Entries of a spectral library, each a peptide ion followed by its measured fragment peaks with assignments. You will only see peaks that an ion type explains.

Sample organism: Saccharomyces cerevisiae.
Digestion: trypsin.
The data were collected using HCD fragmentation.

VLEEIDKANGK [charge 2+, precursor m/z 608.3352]
102.056 | 440 <E immonium>
129.103 | 1000 <y1-H2O>
130.087 | 616 <y1-NH3>
147.113 | 981 <y1>
185.166 | 956 <a2>
213.162 | 482 <b2>
517.313 | 187 <y5>
632.346 | 244 <y6>
745.430 | 270 <y7>
874.471 | 267 <y8>
1003.524 | 588 <y9>
Assignment confidence: 0.99